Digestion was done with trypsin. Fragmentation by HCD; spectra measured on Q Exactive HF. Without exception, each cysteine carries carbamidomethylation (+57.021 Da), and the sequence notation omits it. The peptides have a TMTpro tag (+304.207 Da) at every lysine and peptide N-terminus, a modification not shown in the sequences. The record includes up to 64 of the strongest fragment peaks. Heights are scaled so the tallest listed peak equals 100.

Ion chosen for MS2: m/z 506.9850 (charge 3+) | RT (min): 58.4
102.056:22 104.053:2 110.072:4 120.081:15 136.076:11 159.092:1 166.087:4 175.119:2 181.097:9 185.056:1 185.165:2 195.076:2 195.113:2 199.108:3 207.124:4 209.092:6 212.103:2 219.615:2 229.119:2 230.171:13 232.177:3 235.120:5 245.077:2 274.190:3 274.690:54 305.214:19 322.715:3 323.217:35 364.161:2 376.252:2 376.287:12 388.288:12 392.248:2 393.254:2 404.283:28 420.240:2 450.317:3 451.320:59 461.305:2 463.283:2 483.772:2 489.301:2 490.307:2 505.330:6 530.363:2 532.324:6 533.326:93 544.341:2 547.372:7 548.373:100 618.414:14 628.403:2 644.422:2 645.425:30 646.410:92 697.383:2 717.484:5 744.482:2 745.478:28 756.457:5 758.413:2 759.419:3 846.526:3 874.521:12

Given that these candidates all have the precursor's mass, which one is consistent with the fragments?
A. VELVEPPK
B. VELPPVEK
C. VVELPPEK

Answer: A
The b and y ions that match come to 10 for A, 4 for B and 3 for C.

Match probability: 99%
Fragment annotation: 102.056 = imm E; 195.113 = PP internal; 229.119 = VE internal; 274.690 = y(2)++; 305.214 = whole tag; 323.217 = y(3)++; 376.287 = a(1); 404.283 = b(1); 451.320 = y(1); 505.330 = a(2); 530.363 = y(2)-H2O; 533.326 = b(2); 548.373 = y(2); 618.414 = a(3); 628.403 = b(3)-H2O; 645.425 = y(3); 646.410 = b(3); 717.484 = a(4); 745.478 = b(4); 756.457 = y(4)-H2O; 846.526 = a(5); 874.521 = b(5)